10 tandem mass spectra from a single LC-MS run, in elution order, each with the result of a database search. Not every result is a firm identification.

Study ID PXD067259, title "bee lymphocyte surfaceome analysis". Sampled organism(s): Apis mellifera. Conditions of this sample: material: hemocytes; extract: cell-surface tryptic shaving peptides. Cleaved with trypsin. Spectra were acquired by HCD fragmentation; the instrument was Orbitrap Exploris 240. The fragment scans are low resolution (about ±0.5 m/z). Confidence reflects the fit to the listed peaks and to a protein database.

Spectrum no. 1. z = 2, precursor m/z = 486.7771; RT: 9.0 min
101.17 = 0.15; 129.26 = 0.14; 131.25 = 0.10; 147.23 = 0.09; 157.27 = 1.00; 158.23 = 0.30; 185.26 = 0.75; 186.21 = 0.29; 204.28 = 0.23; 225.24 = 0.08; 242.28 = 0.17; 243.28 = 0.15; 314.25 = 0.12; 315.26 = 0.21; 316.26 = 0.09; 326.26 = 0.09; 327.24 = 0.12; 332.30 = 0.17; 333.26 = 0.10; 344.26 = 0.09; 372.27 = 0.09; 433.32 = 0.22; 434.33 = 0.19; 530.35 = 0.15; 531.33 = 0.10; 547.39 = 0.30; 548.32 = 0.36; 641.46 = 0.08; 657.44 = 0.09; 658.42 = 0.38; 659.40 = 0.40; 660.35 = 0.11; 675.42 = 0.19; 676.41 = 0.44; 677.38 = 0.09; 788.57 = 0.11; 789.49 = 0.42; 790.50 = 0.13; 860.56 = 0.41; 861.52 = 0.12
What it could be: unidentified
Measured neutral mass: 971.540 Da

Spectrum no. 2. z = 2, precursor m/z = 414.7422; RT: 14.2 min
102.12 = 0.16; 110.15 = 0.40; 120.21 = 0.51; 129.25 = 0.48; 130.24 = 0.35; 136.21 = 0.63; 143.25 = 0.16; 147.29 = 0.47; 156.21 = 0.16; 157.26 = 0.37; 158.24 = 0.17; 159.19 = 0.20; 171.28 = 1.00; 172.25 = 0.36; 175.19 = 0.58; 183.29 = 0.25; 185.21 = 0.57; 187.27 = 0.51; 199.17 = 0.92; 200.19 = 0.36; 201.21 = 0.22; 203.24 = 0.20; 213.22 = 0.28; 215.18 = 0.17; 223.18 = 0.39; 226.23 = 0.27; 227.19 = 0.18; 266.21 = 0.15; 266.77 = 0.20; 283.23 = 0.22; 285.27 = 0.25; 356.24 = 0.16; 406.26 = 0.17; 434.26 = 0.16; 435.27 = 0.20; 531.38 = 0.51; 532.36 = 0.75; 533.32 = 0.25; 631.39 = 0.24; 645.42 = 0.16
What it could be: no confident match
Measured neutral mass: 827.470 Da

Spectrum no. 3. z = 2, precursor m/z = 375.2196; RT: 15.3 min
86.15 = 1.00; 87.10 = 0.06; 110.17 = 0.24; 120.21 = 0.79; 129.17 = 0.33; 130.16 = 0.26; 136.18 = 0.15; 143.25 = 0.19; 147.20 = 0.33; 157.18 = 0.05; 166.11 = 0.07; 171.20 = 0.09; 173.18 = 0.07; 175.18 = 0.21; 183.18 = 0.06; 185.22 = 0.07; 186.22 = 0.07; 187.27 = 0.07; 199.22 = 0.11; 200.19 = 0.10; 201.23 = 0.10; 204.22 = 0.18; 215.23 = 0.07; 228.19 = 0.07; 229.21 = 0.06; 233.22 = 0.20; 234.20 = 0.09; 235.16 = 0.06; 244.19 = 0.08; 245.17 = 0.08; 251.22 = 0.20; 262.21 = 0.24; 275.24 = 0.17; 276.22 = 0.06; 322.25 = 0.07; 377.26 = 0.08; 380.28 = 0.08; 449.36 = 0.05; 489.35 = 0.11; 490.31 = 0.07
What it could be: none found
Measured neutral mass: 748.425 Da

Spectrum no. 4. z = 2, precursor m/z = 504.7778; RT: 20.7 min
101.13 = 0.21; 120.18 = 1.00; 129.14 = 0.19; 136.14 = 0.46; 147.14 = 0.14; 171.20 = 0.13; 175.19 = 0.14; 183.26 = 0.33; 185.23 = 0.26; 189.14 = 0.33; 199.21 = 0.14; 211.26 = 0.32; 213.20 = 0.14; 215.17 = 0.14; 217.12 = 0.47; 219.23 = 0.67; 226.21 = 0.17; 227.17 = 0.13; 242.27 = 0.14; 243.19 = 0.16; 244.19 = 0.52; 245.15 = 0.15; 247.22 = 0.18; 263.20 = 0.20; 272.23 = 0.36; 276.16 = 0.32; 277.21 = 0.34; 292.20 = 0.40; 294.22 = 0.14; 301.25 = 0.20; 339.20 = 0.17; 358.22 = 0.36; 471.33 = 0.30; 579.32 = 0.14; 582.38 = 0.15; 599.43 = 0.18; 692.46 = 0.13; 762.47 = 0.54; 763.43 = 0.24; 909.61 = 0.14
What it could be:
  VFYQIGGPK (0.99)
PTMs: none
Protein: Microsomal triglyceride transfer protein large subunit (551250, A0A7M7R9P8)
Protein positions: 532-540
Measured neutral mass: 1007.541 Da
Residues whose order the peaks leave open: none
Fragment ions:
m/z 120.18: Imm-F
m/z 129.14: y1-H2O
m/z 136.14: Imm-Y
m/z 147.14: y1
m/z 219.23: a2
m/z 226.21: y2-H2O
m/z 244.19: y2
m/z 247.22: b2
m/z 301.25: y3
m/z 358.22: y4
m/z 471.33: y5
m/z 582.38: y6-NH3
m/z 599.43: y6
m/z 762.47: y7
m/z 763.43: y7 M+1
m/z 909.61: y8

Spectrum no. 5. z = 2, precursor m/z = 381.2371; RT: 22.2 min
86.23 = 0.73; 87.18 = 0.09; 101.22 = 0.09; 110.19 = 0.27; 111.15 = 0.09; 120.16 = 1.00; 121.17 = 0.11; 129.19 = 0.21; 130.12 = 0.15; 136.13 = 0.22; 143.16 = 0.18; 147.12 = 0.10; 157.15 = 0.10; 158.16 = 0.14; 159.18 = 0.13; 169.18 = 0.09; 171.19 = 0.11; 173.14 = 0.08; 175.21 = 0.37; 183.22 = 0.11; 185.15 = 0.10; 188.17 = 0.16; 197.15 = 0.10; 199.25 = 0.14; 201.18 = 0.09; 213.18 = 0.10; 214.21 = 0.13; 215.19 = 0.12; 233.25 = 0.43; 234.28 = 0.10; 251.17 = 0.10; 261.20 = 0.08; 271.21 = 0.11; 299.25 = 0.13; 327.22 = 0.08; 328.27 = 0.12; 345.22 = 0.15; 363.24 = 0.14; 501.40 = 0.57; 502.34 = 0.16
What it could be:
  FLGVGIR (0.20)
  FIGVGIR (0.10)
The sequence fits with Ile and with Leu.
Measured neutral mass: 760.460 Da
Fragment ions for the first candidate:
m/z 86.23: Imm-L/I
m/z 157.15: y1-H2O
m/z 158.16: y1-NH3
m/z 175.21: y1
m/z 233.25: a2
m/z 261.20: b2
m/z 327.22: y3-H2O
m/z 328.27: y3-NH3
m/z 345.22: y3
m/z 501.40: y5
m/z 502.34: y5 M+1

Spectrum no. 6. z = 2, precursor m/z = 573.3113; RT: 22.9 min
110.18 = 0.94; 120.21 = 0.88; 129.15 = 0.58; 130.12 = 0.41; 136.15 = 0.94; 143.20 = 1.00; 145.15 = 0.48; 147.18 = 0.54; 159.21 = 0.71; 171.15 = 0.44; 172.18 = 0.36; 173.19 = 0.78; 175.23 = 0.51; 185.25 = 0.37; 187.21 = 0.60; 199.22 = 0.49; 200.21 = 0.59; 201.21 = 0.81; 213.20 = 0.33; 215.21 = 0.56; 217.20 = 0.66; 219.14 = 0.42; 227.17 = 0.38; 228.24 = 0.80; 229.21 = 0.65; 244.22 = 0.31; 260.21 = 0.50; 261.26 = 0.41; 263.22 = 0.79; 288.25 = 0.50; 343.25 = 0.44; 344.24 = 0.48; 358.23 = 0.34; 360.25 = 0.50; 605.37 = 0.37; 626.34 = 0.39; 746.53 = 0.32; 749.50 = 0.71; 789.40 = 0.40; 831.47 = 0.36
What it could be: no reliable match
Measured neutral mass: 1144.608 Da

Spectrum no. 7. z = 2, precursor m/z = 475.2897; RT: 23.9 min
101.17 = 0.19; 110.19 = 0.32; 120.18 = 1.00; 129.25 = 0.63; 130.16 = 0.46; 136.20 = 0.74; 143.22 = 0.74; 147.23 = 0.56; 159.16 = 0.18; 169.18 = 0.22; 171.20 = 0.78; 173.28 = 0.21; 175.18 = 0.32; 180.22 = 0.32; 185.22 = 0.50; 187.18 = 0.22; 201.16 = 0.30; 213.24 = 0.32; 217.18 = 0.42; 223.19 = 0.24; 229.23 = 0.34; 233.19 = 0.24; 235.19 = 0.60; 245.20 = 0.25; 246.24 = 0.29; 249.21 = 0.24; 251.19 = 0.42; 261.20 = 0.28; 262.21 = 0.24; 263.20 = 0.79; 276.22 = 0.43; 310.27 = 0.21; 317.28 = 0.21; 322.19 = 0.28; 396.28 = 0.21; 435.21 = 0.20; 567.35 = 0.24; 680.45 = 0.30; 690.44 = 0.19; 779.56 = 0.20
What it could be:
  VAVLSYAVK (0.95)
PTMs: none
Protein: Delta-aminolevulinic acid dehydratase (413708, A0A7M7GSZ8)
Protein positions: 211-219
Measured neutral mass: 948.565 Da
Residues whose order the peaks leave open: V1-A2, S5-Y6
Fragment ions:
m/z 129.25: y1-H2O
m/z 136.20: Imm-Y
m/z 143.22: a2
m/z 147.23: y1
m/z 171.20: b2
m/z 246.24: y2
m/z 317.28: y3
m/z 567.35: y5
m/z 680.45: y6
m/z 779.56: y7

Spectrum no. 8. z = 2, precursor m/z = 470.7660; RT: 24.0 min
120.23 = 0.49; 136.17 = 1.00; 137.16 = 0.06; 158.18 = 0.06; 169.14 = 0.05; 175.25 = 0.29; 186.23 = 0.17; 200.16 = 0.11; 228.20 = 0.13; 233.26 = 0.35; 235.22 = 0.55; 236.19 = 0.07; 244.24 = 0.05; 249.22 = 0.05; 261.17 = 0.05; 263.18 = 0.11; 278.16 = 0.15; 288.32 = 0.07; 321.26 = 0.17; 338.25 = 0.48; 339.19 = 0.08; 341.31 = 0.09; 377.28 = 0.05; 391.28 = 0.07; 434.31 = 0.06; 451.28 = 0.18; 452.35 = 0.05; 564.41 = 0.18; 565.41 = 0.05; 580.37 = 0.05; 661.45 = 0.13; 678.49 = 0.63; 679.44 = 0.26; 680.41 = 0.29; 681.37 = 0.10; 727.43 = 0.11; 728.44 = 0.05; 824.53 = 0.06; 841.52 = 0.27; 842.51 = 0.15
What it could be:
  VYNLLYR (0.95)
PTMs: none
Measured neutral mass: 939.517 Da
Residues whose order the peaks leave open: none
Fragment ions:
m/z 136.17: Imm-Y
m/z 158.18: y1-NH3
m/z 175.25: y1
m/z 235.22: a2
m/z 263.18: b2
m/z 321.26: y2-NH3
m/z 338.25: y2
m/z 377.28: b3
m/z 434.31: y3-NH3
m/z 451.28: y3
m/z 452.35: y3 M+1
m/z 564.41: y4
m/z 565.41: y4 M+1
m/z 661.45: y5-NH3
m/z 678.49: y5
m/z 679.44: y5 M+1
m/z 824.53: y6-NH3
m/z 841.52: y6
m/z 842.51: y6 M+1

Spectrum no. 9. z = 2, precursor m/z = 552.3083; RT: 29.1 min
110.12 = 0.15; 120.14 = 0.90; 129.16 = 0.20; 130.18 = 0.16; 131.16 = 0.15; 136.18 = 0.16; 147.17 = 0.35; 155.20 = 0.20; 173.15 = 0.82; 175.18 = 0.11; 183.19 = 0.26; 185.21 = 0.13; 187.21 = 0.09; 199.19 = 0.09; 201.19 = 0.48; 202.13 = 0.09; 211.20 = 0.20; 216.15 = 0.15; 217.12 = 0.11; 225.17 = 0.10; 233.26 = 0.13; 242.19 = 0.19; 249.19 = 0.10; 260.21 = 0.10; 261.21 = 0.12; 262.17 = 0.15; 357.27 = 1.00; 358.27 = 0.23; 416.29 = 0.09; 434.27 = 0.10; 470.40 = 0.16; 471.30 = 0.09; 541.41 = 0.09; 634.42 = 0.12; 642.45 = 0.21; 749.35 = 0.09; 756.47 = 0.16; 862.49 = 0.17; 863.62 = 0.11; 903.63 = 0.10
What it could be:
  AEFNTALPIK (0.99)
PTMs: none
Protein: Sortilin-related receptor (408987, A0A7M7H280)
Protein positions: 334-343
Measured neutral mass: 1102.602 Da
Residues whose order the peaks leave open: A1-E2
Fragment ions:
m/z 120.14: Imm-F
m/z 129.16: y1-H2O
m/z 147.17: y1
m/z 173.15: a2
m/z 183.19: b2-H2O
m/z 201.19: b2
m/z 242.19: y2-H2O
m/z 260.21: y2
m/z 357.27: y3
m/z 358.27: y3 M+1
m/z 434.27: a4
m/z 470.40: y4
m/z 541.41: y5
m/z 634.42: b6
m/z 642.45: y6
m/z 756.47: y7
m/z 903.63: y8

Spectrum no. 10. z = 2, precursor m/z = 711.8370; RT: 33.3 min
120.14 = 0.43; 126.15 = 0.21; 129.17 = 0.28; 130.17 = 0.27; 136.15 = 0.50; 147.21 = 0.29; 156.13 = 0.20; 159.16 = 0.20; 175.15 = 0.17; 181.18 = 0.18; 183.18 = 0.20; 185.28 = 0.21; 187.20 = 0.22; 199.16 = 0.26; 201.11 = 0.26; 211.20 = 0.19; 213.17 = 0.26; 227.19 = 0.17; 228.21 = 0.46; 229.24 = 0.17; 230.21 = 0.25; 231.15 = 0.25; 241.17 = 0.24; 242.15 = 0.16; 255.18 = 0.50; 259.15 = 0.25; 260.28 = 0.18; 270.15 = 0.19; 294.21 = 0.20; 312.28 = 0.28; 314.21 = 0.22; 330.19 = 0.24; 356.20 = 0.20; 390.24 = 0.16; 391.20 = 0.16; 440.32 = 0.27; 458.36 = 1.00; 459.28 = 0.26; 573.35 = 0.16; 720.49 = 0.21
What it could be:
  (ac)-TEEDSVFDPTLK (0.80)
Measured neutral mass: 1421.659 Da
Fragment ions:
m/z 120.14: Imm-F
m/z 129.17: y1-H2O
m/z 147.21: y1
m/z 255.18: b2-H2O
m/z 440.32: y4-H2O
m/z 458.36: y4
m/z 459.28: y4 M+1
m/z 573.35: y5
m/z 720.49: y6